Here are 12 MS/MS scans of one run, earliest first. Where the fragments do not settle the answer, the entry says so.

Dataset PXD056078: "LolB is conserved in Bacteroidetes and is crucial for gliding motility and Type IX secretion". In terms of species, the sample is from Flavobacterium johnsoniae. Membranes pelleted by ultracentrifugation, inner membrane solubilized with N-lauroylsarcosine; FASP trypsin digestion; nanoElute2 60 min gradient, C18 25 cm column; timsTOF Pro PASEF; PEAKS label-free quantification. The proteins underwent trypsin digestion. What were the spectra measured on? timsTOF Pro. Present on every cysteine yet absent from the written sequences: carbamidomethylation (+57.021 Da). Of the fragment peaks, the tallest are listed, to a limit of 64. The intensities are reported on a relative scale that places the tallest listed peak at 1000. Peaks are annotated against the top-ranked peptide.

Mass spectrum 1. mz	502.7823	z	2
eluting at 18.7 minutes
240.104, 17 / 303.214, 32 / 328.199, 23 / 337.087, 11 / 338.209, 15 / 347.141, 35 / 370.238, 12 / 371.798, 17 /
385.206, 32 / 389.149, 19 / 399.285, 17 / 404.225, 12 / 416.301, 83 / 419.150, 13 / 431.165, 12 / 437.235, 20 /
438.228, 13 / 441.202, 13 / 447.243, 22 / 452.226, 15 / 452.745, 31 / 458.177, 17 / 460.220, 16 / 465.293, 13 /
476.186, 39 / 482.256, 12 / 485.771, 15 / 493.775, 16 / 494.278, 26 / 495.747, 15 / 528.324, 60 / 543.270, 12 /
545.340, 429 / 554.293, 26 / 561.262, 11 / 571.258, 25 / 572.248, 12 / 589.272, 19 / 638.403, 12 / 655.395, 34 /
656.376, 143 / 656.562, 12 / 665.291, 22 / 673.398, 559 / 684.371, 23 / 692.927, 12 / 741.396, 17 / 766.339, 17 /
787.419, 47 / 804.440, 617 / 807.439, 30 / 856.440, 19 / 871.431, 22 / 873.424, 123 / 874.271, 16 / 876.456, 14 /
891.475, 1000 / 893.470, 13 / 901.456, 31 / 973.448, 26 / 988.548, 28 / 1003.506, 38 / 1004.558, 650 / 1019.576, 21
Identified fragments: 303.21 is y2, 328.20 is y5-H2O²⁺, 347.14 is internal SMQ, 389.15 is internal MQE, 416.30 is y3, 437.24 is y7-H2O²⁺, 460.22 is b4, 493.78 is precursor-H2O²⁺, 528.32 is y4-NH3, 545.34 is y4, 571.26 is b5-H2O, 572.25 is b5-NH3, 589.27 is b5, 655.40 is y5-H2O, 656.38 is y5-NH3, 673.40 is y5, 787.42 is y6-NH3, 804.44 is y6, 891.48 is y7, 1004.56 is precursor
Best match: LSMQEIKR
Match confidence: 0.99
Backbone bonds with an ion: 6 of 7

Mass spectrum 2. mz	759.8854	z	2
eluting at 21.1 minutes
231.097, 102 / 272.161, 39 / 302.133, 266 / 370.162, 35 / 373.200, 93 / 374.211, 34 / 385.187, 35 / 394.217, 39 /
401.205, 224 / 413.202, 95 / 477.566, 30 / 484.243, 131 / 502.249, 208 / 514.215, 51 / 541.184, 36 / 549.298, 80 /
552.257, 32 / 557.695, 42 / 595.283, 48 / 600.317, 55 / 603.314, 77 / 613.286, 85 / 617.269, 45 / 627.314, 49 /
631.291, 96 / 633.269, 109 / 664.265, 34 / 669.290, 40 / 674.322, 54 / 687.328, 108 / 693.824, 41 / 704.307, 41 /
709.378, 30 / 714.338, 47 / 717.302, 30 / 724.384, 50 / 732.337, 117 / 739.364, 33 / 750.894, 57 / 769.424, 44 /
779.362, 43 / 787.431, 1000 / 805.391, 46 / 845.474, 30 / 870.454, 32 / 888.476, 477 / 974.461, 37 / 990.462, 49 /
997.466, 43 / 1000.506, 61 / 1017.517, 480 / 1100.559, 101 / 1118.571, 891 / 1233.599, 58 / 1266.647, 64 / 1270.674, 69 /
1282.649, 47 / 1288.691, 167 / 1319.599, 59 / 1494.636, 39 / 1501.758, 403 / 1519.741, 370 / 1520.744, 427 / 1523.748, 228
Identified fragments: 231.10 is b2, 272.16 is internal AVT, 302.13 is b3, 394.22 is y8²⁺, 401.21 is b4, 484.24 is b5-H2O, 502.25 is b5, 600.32 is y12-H2O²⁺, 613.29 is b6-H2O, 631.29 is b6, 714.34 is b7-H2O, 732.34 is b7, 769.42 is y8-H2O, 787.43 is y8, 870.45 is y9-H2O, 888.48 is y9, 1000.51 is y10-NH3, 1017.52 is y10, 1100.56 is y11-H2O, 1118.57 is y11, 1270.67 is y13-H2O
Best match: TEAVTETPSGNLTAK
Match confidence: 0.90
Backbone bonds with an ion: 6 of 14

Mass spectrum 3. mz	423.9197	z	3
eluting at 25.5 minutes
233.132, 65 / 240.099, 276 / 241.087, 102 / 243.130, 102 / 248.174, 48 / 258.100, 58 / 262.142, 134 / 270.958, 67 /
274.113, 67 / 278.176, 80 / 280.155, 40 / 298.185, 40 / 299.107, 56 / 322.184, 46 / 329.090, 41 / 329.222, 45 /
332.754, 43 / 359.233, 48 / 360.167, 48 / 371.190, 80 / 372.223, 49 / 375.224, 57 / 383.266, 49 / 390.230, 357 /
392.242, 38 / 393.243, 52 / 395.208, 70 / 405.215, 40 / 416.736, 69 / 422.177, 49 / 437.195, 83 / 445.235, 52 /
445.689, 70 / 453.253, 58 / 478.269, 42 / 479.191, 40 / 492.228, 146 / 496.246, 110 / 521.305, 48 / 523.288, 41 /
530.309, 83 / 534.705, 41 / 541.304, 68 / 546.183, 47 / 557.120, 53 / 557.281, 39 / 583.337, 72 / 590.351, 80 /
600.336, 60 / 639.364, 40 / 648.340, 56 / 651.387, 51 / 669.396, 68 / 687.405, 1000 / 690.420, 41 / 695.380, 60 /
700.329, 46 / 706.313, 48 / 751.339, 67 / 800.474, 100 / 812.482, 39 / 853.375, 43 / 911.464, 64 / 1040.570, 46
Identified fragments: 262.14 is y2, 371.19 is internal IEQ, 372.22 is y3-H2O, 390.23 is y3, 392.24 is y7-NH3²⁺, 583.34 is b5, 590.35 is y5, 669.40 is y6-H2O, 687.41 is y6, 800.47 is y7, 1040.57 is y9-NH3
Best match: VIEQIPSIKDK
Match confidence: 0.99
Backbone bonds with an ion: 5 of 10

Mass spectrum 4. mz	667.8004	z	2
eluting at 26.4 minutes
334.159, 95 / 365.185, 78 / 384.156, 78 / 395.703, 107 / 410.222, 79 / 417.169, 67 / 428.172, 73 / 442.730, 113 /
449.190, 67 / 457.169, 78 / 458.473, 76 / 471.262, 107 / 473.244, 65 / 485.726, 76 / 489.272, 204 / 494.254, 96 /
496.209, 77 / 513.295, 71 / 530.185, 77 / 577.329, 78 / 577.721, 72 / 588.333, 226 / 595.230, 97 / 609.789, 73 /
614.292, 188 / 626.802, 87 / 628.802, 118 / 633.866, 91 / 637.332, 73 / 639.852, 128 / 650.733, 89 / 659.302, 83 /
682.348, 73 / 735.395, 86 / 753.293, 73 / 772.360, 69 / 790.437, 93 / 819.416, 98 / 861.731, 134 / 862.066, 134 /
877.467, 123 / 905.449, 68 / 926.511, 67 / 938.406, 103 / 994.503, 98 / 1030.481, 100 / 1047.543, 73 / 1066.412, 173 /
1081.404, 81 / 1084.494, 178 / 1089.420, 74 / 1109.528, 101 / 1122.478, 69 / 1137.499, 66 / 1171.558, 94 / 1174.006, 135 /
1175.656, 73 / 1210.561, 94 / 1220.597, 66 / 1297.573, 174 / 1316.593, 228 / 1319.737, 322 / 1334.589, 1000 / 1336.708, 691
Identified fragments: 471.26 is y4-H2O, 489.27 is y4, 588.33 is y5, 735.40 is y6, 1084.49 is y9, 1089.42 is b9, 1334.59 is precursor
Best match: YSSDM(+15.99)FVENVK
Match confidence: 0.90
Backbone bonds with an ion: 5 of 10

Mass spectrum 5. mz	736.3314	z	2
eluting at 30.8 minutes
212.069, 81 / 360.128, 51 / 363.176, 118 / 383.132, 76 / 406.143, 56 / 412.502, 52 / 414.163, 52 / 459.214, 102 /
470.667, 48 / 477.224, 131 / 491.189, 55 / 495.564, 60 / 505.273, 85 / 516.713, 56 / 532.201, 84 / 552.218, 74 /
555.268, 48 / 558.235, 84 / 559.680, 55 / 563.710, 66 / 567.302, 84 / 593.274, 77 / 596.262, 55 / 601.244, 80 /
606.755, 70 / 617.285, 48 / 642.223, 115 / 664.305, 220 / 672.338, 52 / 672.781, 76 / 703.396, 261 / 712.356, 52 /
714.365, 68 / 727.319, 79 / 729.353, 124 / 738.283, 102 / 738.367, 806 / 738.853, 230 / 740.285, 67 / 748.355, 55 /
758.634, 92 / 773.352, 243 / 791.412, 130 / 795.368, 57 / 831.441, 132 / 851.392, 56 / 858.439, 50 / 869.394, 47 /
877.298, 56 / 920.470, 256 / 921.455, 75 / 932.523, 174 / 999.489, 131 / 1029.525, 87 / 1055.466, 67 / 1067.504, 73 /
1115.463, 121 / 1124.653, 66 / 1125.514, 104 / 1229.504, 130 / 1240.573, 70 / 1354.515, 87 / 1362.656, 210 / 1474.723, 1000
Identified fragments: 552.22 is b5, 593.27 is y5, 727.32 is precursor-H2O²⁺, 791.41 is y7, 920.47 is y8
Best match: MTDGFEVVSTEEK
Match confidence: 0.90
Backbone bonds with an ion: 3 of 12

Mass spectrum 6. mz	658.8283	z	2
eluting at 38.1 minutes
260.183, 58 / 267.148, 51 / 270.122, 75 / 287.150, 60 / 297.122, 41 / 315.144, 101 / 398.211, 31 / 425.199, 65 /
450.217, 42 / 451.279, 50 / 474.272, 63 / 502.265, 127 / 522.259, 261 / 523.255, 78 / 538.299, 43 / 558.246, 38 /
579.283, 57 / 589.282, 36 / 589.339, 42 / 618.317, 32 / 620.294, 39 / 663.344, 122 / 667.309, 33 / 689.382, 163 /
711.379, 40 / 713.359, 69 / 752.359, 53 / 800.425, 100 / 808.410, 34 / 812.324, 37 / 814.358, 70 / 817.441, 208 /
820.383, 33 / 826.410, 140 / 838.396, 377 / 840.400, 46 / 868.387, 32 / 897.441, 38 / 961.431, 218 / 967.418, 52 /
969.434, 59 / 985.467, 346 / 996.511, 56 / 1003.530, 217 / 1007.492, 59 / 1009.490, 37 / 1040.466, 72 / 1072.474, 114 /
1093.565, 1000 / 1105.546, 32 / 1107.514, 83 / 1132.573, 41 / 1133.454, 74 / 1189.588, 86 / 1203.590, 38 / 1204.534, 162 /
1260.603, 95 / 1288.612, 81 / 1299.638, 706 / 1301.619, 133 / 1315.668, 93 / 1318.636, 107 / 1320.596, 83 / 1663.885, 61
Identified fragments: 425.20 is y3, 522.26 is y4, 820.38 is y7-H2O, 838.40 is y7, 985.47 is y8, 1203.59 is y10
Best match: IAFFSTQPYDK
Match confidence: 0.99
Backbone bonds with an ion: 5 of 10

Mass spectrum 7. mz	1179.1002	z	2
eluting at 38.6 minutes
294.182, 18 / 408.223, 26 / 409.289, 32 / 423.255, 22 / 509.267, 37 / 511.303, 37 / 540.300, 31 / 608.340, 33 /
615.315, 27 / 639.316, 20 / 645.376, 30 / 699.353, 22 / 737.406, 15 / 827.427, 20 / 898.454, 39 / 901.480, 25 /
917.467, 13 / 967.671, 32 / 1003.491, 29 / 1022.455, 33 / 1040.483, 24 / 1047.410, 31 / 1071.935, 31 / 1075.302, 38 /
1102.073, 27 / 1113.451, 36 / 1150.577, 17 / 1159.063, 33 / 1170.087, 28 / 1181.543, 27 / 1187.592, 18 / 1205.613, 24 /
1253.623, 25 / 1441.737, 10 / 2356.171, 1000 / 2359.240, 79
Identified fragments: 294.18 is y2, 408.22 is y3, 509.27 is y4, 608.34 is y5, 827.43 is b9-H2O, 898.45 is b10-H2O, 1003.49 is b11, 1150.58 is y22²⁺, 1170.09 is precursor-H2O²⁺, 1187.59 is b13-H2O, 1205.61 is b13, 1253.62 is y11, 1441.74 is y13
Best match: GVVTSISNSASTTLTSDQVTNFK
Match confidence: 0.90
Backbone bonds with an ion: 9 of 22

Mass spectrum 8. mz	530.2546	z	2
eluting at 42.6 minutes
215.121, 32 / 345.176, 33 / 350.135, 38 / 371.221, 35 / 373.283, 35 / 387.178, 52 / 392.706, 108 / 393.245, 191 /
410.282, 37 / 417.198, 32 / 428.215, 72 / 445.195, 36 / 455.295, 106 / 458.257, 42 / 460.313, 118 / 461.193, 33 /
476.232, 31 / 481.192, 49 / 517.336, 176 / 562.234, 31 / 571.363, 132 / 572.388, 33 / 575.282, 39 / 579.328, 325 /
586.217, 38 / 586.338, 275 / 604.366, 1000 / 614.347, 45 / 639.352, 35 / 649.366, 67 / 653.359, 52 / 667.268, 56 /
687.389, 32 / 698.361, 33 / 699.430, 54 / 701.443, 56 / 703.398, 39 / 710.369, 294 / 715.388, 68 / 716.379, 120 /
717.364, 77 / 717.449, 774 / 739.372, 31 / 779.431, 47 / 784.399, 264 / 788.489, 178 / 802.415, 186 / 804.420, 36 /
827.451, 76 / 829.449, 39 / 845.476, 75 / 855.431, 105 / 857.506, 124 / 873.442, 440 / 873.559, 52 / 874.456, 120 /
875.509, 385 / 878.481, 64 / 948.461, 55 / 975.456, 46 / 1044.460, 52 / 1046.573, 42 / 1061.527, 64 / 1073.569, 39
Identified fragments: 350.14 is b3, 393.25 is y3, 579.33 is y4, 710.37 is y5
Best match: GEYMWVFK
Match confidence: 0.98
Backbone bonds with an ion: 3 of 7
Looks chimeric with: KVNLMESALSGSILK [z=3] - 373.28 is y3, 455.30 is b4, 460.31 is y4, 517.34 is y5, 586.34 is b5, 604.37 is y6, 717.45 is y7, 788.49 is y8, 802.42 is b7, 1073.57 is b10

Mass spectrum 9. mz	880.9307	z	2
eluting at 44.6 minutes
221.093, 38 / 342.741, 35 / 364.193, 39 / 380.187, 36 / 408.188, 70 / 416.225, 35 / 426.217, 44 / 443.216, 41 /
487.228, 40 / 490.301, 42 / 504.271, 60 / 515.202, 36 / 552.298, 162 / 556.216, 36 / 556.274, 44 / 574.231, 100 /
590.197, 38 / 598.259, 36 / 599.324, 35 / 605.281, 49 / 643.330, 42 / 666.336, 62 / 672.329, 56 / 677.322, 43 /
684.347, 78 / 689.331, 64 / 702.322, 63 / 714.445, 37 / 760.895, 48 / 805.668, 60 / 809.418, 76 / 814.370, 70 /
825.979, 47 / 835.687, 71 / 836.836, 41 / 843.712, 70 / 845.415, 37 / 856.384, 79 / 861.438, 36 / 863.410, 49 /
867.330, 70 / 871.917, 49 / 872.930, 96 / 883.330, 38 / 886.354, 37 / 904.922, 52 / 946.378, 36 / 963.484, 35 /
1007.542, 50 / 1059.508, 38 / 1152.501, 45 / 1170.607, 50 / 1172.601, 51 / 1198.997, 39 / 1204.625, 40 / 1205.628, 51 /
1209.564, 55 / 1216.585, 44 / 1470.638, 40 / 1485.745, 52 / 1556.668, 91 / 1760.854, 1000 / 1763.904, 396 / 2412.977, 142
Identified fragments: 504.27 is y8²⁺, 552.30 is y4, 574.23 is b6-NH3, 666.34 is y5, 845.42 is y14²⁺, 871.92 is precursor-H2O²⁺, 1007.54 is y8, 1170.61 is y9, 1209.56 is b11, 1485.75 is y12, 1760.85 is precursor
Best match: AGFNNSYEVLNELYK
Match confidence: 0.90
Backbone bonds with an ion: 6 of 14

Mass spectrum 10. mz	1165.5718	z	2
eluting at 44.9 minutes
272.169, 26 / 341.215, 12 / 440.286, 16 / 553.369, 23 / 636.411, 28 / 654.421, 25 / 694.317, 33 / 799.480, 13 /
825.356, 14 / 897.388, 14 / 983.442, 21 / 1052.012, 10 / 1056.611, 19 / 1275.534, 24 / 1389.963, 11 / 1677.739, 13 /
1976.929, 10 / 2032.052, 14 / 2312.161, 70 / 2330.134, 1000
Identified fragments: 272.17 is y2, 341.22 is b4, 440.29 is b5, 553.37 is b6, 636.41 is b7-H2O, 654.42 is b7, 694.32 is y6, 825.36 is y7, 983.44 is y9, 1052.01 is y20²⁺, 1275.53 is y11, 2330.13 is precursor
Best match: VAGLVITGSSGLYESAMGDSYPR
Match confidence: 0.90
Backbone bonds with an ion: 10 of 22

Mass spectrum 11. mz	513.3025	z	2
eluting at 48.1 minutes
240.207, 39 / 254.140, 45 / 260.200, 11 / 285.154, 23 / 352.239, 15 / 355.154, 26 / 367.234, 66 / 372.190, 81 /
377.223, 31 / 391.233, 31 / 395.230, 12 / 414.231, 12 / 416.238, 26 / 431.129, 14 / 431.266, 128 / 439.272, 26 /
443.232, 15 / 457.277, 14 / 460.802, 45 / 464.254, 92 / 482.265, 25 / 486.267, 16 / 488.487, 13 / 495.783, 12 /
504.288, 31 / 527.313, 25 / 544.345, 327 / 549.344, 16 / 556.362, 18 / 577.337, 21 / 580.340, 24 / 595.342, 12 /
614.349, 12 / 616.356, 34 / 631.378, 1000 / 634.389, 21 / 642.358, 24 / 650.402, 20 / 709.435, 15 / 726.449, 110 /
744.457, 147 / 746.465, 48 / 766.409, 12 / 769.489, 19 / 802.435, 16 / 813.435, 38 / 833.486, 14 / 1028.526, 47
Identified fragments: 260.20 is y2, 285.15 is internal ING, 367.23 is a4, 372.19 is internal SING, 377.22 is b4-H2O, 395.23 is b4, 414.23 is y4-NH3, 431.27 is y4, 464.25 is b5-H2O, 482.27 is b5, 504.29 is precursor-H2O²⁺, 527.31 is y5-NH3, 544.35 is y5, 577.34 is b6-H2O, 595.34 is b6, 614.35 is y6-NH3, 631.38 is y6, 726.45 is y7-H2O, 744.46 is y7, 766.41 is b8
Best match: (-17.03)-QGLLSINGLK
Match confidence: 0.99
Backbone bonds with an ion: 5 of 9

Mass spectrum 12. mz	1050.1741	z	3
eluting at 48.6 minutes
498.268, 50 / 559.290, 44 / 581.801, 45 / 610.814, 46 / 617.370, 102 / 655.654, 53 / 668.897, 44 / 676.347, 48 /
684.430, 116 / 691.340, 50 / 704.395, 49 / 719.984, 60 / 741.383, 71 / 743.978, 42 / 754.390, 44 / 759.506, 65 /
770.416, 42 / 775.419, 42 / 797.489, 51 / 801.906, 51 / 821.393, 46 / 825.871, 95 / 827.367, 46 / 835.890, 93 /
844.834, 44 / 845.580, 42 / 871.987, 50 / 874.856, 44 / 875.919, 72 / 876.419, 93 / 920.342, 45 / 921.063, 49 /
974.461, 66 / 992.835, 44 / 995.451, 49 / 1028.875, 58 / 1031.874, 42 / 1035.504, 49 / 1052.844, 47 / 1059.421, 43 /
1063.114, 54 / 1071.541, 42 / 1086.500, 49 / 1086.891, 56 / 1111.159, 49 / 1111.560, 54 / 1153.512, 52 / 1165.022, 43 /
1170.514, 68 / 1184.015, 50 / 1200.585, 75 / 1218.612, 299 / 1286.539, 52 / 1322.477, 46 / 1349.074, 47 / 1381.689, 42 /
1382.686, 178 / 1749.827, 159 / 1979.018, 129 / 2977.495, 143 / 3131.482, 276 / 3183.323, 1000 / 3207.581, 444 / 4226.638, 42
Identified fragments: 617.37 is y6, 691.34 is y14²⁺, 704.40 is y7, 1153.51 is b11-H2O, 1218.61 is y13, 1286.54 is b12, 1749.83 is b17-H2O
Best match: FGSVGSYNMDLDPALTVYGGNNTASNSGVLK
Match confidence: 0.60